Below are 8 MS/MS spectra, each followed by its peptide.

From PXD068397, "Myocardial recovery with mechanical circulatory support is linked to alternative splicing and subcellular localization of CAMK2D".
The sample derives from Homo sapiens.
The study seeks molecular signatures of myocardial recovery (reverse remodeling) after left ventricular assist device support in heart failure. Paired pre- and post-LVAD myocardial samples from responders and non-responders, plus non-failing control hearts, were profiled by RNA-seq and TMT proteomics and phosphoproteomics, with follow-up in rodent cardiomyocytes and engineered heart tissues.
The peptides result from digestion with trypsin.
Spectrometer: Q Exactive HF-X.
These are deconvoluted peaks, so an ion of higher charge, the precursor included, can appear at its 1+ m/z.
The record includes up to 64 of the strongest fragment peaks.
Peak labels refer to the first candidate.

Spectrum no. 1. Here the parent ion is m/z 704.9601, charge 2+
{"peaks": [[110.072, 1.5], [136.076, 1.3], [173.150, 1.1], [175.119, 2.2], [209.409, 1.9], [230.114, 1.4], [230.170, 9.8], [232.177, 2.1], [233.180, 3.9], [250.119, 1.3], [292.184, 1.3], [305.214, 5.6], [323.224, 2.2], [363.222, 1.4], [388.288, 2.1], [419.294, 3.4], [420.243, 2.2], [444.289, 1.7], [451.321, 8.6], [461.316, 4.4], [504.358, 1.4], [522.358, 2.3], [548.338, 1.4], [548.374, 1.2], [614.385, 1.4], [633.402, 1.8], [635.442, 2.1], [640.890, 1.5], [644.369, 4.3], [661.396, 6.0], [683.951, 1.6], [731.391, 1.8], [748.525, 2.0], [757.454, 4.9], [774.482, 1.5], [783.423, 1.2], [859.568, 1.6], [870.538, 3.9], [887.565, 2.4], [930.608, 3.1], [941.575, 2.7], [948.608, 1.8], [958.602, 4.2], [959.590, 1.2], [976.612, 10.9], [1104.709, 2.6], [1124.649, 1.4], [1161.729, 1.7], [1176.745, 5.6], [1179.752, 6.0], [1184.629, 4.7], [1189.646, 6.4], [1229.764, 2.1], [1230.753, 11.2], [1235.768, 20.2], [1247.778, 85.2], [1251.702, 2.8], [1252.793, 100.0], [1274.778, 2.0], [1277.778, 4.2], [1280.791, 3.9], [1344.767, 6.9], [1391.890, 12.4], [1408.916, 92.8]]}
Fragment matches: 305.21 (cleaved tag); 444.29 (b5++); 451.32 (y1); 461.32 (b1); 504.36 (a2); 522.36 (y2); 633.40 (a3); 635.44 (y3); 644.37 (b3-NH3); 661.40 (b3); 748.53 (y4); 757.45 (b4-NH3); 774.48 (b4); 859.57 (a5); 870.54 (b5-NH3); 887.57 (b5); 930.61 (a6); 941.58 (b6-NH3); 948.61 (y6); 958.60 (b6); 1408.92 (p)
Shortlist:
* [TMTpro]-RAEILAK[TMTpro] (85%)
* [TMTpro]-REAILAK[TMTpro] (5%)
PTMs: a TMTpro tag on the N-terminus and a TMTpro tag on K7; Chemical formula: C51[13C]14H115N13[15N]4O16; Protein match: Delta-1-pyrroline-5-carboxylate dehydrogenase, mitochondrial (ALDH4A1, P30038)

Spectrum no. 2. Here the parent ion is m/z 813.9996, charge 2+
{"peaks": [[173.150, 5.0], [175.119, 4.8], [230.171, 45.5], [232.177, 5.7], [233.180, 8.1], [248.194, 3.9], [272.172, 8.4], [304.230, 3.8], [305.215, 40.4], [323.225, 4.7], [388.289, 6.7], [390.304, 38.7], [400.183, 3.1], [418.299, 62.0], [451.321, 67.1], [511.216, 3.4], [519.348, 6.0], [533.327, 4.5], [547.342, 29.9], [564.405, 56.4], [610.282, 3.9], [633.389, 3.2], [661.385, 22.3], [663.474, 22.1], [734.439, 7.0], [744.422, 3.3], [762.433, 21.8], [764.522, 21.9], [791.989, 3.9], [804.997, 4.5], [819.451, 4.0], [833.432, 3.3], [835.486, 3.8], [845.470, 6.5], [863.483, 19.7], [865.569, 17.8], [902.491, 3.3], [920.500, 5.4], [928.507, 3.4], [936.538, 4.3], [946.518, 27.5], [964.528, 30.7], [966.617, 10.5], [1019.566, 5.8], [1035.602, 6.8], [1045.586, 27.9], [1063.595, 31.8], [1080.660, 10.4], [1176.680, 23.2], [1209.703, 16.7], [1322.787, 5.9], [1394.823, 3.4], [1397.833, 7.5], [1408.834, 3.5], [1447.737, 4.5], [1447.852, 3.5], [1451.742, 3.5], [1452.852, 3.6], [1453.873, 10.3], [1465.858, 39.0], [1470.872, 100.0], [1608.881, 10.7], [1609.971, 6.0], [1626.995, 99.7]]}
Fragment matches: 305.22 (cleaved tag); 390.30 (a1); 418.30 (b1); 451.32 (y1); 519.35 (a2); 547.34 (b2); 564.41 (y2); 633.39 (a3); 661.39 (b3); 663.47 (y3); 734.44 (a4); 744.42 (b4-H2O); 762.43 (b4); 764.52 (y4); 805.00 (p-H2O++); 835.49 (a5); 845.47 (b5-H2O); 863.48 (b5); 865.57 (y5); 936.54 (a6); 946.52 (b6-H2O); 964.53 (b6); 966.62 (y6); 1035.60 (a7); 1045.59 (b7-H2O); 1063.60 (b7); 1080.66 (y7); 1176.68 (b8); 1209.70 (y8); 1627.00 (p)
Shortlist:
* [TMTpro]-IENTTTVLK[TMTpro] (99%)
PTMs: a TMTpro tag on the N-terminus and a TMTpro tag on K9; Chemical formula: C60[13C]14H129N13[15N]4O22; Protein match: Titin (TTN, Q8WZ42)

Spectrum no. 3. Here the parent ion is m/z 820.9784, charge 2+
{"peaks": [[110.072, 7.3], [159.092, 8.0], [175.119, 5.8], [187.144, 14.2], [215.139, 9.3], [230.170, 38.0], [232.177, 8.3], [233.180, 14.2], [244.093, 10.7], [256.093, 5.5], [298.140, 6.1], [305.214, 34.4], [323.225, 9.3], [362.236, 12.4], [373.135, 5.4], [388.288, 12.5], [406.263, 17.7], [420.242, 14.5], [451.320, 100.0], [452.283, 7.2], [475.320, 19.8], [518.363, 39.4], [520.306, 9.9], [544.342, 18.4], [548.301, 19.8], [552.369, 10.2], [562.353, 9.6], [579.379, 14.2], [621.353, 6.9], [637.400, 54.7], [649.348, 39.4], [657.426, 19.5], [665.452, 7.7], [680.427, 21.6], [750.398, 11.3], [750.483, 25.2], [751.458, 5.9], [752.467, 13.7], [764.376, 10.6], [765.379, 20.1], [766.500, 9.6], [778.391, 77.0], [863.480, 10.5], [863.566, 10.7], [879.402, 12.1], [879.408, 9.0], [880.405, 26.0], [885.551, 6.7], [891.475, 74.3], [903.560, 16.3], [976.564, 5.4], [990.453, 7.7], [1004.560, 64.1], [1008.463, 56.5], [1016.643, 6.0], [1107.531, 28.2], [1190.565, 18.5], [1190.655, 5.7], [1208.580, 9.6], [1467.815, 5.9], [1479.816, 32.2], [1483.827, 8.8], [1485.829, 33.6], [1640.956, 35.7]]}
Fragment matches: 159.09 (imm(W)); 305.21 (cleaved tag); 373.14 (internal NEE); 406.26 (b1); 451.32 (y1); 520.31 (b2); 621.35 (a3); 637.40 (y2); 649.35 (b3); 750.40 (a4); 750.48 (y3); 778.39 (b4); 863.48 (a5); 863.57 (y4); 891.48 (b5); 976.56 (a6); 1004.56 (b6); 1640.96 (p)
Shortlist:
* [TMTpro]-TNEELLWK[TMTpro] (99%)
PTMs: a TMTpro tag on the N-terminus and a TMTpro tag on K8; Chemical formula: C63[13C]14H123N13[15N]4O21; Protein match: Microtubule-associated tumor suppressor candidate 2 (MTUS2, Q5JR59)

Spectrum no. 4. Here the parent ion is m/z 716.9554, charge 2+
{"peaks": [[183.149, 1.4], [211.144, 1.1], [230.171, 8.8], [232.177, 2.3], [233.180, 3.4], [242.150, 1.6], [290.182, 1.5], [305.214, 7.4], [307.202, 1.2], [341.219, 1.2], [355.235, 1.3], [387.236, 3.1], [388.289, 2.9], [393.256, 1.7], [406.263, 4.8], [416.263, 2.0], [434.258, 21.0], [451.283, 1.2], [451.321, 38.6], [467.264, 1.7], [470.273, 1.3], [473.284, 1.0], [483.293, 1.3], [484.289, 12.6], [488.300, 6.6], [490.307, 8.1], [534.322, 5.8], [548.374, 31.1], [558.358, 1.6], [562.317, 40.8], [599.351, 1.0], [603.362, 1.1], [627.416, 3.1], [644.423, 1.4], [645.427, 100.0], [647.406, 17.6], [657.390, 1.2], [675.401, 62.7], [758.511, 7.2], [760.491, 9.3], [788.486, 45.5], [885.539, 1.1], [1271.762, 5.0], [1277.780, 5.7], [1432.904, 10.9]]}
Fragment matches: 183.15 (internal LP-CO); 211.14 (internal LP); 242.15 (internal QL); 305.21 (cleaved tag); 355.24 (internal QLL); 406.26 (a1); 434.26 (b1); 451.32 (y1); 534.32 (a2); 548.37 (y2); 562.32 (b2); 627.42 (y3-H2O); 645.43 (y3); 647.41 (a3); 657.39 (b3-H2O); 675.40 (b3); 758.51 (y4); 760.49 (a4); 788.49 (b4); 885.54 (b5); 1432.90 (p)
Shortlist:
* [TMTpro]-EQLLPPK[TMTpro] (99%)
PTMs: a TMTpro tag on the N-terminus and a TMTpro tag on K7; Chemical formula: C54[13C]14H115N11[15N]4O17; Protein match: Titin (TTN, Q8WZ42)

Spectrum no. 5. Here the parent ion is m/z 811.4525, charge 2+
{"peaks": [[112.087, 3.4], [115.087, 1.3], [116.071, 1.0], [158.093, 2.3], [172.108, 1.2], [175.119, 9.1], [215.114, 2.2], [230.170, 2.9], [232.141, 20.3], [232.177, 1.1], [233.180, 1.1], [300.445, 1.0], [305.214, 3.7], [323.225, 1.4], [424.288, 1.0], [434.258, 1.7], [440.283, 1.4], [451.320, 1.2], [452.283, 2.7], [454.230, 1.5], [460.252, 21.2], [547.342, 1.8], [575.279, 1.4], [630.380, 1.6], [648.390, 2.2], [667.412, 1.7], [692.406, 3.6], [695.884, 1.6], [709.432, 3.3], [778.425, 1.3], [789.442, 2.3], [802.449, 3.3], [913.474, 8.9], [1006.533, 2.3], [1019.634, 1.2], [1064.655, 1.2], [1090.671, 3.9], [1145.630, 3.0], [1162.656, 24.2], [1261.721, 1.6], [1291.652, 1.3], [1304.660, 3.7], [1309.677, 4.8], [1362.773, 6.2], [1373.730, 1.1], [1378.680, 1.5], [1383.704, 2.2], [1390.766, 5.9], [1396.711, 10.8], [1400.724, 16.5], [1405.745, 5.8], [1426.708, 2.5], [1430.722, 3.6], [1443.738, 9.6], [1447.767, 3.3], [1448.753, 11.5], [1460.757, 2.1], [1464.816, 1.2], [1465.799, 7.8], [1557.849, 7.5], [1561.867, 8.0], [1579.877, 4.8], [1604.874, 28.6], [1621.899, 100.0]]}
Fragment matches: 112.09 (imm(R-NH3)); 158.09 (y1-NH3); 175.12 (y1); 215.11 (y2-NH3); 232.14 (y2); 305.21 (cleaved tag); 424.29 (a1); 452.28 (b1); 454.23 (internal PLQD); 460.25 (y4); 575.28 (y5); 692.41 (b3-NH3); 695.88 (b9++); 709.43 (b3); 802.45 (p-H2O++); 913.47 (y8); 1145.63 (b7-NH3); 1162.66 (b7); 1261.72 (b8); 1362.77 (a9); 1373.73 (b9-NH3); 1390.77 (b9); 1621.90 (p)
Shortlist:
* [TMTpro]-FTRPLQDVEGR (99%)
PTMs: a TMTpro tag on the N-terminus; Chemical formula: C65[13C]7H117N19[15N]2O21; Protein match: Obscurin-like protein 1 (OBSL1, O75147)

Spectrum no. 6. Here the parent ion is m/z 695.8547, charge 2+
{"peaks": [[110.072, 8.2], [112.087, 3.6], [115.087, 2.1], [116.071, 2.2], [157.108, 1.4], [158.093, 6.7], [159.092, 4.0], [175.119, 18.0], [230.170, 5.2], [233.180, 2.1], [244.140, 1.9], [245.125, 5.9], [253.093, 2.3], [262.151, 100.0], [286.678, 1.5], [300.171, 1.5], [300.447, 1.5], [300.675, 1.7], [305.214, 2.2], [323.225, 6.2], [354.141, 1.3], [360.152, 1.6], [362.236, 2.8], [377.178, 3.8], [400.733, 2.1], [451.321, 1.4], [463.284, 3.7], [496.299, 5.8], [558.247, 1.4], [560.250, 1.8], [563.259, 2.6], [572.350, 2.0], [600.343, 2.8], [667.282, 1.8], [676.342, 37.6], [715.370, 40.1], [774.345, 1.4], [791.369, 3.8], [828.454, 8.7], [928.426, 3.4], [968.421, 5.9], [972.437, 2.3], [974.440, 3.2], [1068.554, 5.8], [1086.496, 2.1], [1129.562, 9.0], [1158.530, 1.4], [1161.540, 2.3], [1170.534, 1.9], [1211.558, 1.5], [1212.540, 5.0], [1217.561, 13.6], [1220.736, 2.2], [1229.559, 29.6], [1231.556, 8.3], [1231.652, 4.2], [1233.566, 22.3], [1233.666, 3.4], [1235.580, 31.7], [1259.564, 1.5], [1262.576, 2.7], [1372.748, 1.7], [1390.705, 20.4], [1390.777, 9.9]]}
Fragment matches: 110.07 (imm(H)); 112.09 (imm(R-NH3)); 157.11 (y1-H2O); 158.09 (y1-NH3); 159.09 (imm(W)); 175.12 (y1); 244.14 (y2-H2O); 245.13 (y2-NH3); 253.09 (internal HD); 262.15 (y2); 300.17 (internal LW); 305.21 (cleaved tag); 354.14 (internal THD); 360.15 (y3-NH3); 362.24 (b1); 377.18 (y3); 463.28 (b2); 563.26 (y4); 572.35 (a3); 600.34 (b3); 676.34 (y5); 715.37 (b4); 774.35 (y6-NH3); 791.37 (y6); 828.45 (b5); 928.43 (y7); 1129.56 (b7); 1390.71 (p)
Shortlist:
* [TMTpro]-GTHDLWDSR (99%)
PTMs: a TMTpro tag on the N-terminus; Chemical formula: C54[13C]7H92N16[15N]2O19; Protein match: 1,4-alpha-glucan-branching enzyme (GBE1, Q04446)

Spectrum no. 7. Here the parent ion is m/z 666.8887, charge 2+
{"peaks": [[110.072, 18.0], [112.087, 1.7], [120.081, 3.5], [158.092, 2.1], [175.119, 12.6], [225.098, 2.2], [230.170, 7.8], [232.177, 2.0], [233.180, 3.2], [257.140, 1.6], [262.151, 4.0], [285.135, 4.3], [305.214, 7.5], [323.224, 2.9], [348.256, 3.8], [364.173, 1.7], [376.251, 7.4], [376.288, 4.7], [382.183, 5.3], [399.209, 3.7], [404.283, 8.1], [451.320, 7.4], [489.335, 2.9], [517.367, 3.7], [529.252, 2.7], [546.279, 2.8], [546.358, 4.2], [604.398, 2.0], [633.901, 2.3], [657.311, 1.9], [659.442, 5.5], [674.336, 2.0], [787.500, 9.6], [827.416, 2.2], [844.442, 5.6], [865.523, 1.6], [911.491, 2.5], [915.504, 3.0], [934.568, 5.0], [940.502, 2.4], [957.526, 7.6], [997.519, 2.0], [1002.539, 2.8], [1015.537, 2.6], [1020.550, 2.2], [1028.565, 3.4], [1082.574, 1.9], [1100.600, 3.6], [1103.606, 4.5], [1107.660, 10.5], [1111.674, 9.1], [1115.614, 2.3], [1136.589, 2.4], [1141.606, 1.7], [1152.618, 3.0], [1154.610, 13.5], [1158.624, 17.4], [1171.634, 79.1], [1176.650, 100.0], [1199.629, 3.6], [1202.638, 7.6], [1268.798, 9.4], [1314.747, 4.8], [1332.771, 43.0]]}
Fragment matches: 110.07 (imm(H)); 112.09 (imm(R-NH3)); 120.08 (imm(F)); 158.09 (y1-NH3); 175.12 (y1); 262.15 (y2); 305.21 (cleaved tag); 348.26 (a1); 376.25 (b1); 382.18 (y3-NH3); 399.21 (y3); 489.34 (b2); 529.25 (y4-NH3); 546.28 (y4); 546.36 (b3); 657.31 (y5-NH3); 659.44 (b4); 674.34 (y5); 787.50 (b5); 827.42 (y7-NH3); 844.44 (y7); 934.57 (b6); 940.50 (y8-NH3); 957.53 (y8); 1332.77 (p)
Shortlist:
* [TMTpro]-ALGLQFHSR (99%)
PTMs: a TMTpro tag on the N-terminus; Chemical formula: C54[13C]7H98N16[15N]2O15; Protein match: Mitochondrial import inner membrane translocase subunit TIM44 (TIMM44, O43615)

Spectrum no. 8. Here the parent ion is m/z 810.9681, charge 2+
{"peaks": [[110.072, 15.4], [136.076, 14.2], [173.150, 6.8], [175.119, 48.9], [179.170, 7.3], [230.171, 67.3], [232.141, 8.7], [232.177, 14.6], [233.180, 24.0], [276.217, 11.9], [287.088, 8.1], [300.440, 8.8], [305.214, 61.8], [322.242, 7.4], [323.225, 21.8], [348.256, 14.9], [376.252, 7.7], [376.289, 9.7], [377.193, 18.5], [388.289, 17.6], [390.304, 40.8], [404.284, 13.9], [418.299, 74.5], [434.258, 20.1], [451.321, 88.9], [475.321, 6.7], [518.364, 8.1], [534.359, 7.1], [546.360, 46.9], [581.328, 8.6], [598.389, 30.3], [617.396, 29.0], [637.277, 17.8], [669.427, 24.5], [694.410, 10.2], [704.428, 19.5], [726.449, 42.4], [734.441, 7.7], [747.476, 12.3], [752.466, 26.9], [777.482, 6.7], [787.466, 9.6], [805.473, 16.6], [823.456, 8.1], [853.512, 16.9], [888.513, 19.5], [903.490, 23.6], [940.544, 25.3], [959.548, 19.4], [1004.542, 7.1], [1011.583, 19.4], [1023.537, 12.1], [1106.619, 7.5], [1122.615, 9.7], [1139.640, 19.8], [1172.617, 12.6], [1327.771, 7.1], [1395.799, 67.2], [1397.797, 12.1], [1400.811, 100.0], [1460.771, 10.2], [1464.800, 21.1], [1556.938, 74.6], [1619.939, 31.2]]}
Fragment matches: 305.21 (cleaved tag); 390.30 (a1); 418.30 (b1); 451.32 (y1); 518.36 (a2); 546.36 (b2); 598.39 (y2); 617.40 (b3); 669.43 (y3); 704.43 (b4); 752.47 (y4-CH4SO); 777.48 (a5); 787.47 (b5-H2O); 805.47 (b5); 853.51 (y5-CH4SO); 888.51 (b6-CH4SO); 940.54 (y6-CH4SO); 959.55 (b7-CH4SO); 1004.54 (y6); 1011.58 (y7-CH4SO); 1106.62 (b8-CH4SO); 1139.64 (y8-CH4SO)
Shortlist:
* [TMTpro]-IQASTM[Oxidation]AFK[TMTpro] (99%)
PTMs: a TMTpro tag on the N-terminus, oxidation on M6 and a TMTpro tag on K9; Chemical formula: C60[13C]14H123N13[15N]4O20S; Protein match: Transgelin-2 (TAGLN2, P37802)